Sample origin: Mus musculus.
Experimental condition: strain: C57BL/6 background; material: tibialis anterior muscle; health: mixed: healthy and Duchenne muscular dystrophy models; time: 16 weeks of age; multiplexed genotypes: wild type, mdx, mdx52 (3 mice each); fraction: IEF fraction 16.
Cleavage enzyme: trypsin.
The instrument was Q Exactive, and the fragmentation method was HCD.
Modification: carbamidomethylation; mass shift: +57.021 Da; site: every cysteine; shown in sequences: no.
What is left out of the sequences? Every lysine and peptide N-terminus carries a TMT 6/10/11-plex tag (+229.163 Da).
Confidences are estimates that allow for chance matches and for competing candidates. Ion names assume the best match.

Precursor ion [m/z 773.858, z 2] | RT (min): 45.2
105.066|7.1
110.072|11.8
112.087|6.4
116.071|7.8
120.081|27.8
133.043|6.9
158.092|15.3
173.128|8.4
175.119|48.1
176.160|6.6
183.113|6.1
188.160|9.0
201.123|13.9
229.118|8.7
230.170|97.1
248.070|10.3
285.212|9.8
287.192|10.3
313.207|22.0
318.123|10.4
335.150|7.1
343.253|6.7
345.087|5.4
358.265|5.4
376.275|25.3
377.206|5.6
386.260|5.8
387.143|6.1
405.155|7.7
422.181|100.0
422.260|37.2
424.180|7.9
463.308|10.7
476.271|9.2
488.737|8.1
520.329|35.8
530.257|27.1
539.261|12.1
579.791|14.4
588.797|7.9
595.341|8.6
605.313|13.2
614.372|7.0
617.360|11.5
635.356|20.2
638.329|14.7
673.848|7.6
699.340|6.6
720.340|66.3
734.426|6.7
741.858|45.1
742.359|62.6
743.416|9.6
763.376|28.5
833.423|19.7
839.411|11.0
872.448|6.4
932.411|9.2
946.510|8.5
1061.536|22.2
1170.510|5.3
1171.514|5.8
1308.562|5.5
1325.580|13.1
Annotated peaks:
- 175.119: y1 +R
- 335.150: y2 +C
- 422.181: y3 +S
- 763.376: y6 +LLD
- 1170.510: y9 +YED
- 377.206: b1 +M[Oxidation]
- 158.092: y1-NH3
- 318.123: y2-NH3
- 405.155: y3-NH3
- 476.271: b2-CH4SO
- 605.313: b3-CH4SO
- 720.340: b4-CH4SO
- 833.423: b5-CH4SO
- 946.510: b6-CH4SO
- 1061.536: b7-CH4SO
- 741.858: precursor-CH4SO²⁺
- 112.087: immonium R-NH3
- 133.043: immonium C(cam)
- 230.170: whole tag
- 742.359: precursor-CH4SO²⁺ iso1
- 1171.514: y9 iso1
Match: M[Oxidation]YEDLLDSCR (firm)
PTMs: oxidation on M1 | Explained intensity: 54% | Cleavages seen: 5 of 9 | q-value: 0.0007